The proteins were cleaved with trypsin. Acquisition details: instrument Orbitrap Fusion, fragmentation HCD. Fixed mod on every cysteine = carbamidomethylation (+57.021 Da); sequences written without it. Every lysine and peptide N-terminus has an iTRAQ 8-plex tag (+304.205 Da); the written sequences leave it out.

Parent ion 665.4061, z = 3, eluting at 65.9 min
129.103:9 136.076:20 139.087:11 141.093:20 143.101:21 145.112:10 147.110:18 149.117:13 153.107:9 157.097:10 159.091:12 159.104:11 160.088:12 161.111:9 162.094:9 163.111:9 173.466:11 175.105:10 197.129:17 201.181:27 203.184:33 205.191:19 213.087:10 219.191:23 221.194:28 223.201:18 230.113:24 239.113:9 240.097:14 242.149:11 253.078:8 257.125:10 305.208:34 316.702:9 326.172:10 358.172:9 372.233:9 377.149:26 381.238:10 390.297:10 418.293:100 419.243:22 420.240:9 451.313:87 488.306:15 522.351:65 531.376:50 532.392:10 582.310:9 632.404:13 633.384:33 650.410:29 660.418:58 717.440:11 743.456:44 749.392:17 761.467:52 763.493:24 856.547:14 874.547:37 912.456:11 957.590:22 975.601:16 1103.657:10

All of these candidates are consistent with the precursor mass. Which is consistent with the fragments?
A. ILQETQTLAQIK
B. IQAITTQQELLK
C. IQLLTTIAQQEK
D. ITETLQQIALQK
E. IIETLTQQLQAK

IIETLTQQLQAK, candidate E. Number of matched b and y ions: 4 for A, 2 for B, 2 for C, 3 for D and 11 for E.

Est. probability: 99%
Matched peaks: y1 451.31, y2 522.35, y3 650.41, y4 763.49, b1 418.29, b2 531.38, b3 660.42, b4 761.47, b5 874.55, b6 975.60, b7 1103.66, y3-NH3 633.38, b4-H2O 743.46, b5-H2O 856.55, b6-H2O 957.59, a1 390.30, int. TQ 230.11, int. QL 242.15, int. TQQ 358.17, intact tag 305.21